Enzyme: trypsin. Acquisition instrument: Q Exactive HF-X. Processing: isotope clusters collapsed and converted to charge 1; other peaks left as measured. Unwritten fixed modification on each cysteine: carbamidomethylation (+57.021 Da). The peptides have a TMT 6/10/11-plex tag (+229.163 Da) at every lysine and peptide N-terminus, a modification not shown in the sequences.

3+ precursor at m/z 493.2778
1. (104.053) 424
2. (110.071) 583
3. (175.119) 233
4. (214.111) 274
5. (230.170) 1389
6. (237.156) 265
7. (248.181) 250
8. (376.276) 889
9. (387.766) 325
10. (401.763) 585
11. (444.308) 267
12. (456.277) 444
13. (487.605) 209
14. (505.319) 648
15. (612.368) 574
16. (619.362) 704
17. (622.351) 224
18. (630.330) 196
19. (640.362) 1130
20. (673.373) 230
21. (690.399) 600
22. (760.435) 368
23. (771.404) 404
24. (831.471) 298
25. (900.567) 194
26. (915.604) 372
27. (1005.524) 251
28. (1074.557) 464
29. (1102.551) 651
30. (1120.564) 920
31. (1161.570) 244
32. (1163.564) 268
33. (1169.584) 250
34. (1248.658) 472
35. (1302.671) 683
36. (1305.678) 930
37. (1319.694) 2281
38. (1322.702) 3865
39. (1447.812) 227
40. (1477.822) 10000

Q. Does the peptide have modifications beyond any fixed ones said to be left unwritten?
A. No, nothing to report.

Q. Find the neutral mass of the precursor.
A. Take the m/z, subtract 1.00728, multiply what remains by 3, and you get 1476.812 Da.

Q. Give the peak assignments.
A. prec at 1477.82, intact tag at 230.17, b4-NH3 at 640.36, y1 at 376.28, y3 at 619.36, b8 at 1102.55, y2 at 505.32, y4 at 690.40, a8 at 1074.56, b2-NH3 at 456.28, Imm-M at 104.05, b5-NH3 at 771.40, b2++ at 237.16, y7 at 1005.52, y4-NH3 at 673.37, prec-NH3+++ at 487.61

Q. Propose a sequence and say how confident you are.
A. SRPSMANEK, 0.99

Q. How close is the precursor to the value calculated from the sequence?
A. m/z calculated: 493.2781. Resulting error: -0.6 ppm.

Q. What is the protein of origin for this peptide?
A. Protein SPT2 homolog (SPTY2D1, Q68D10), residues 265 to 273.

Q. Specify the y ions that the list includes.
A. y1, y2, y3, y4 and y7.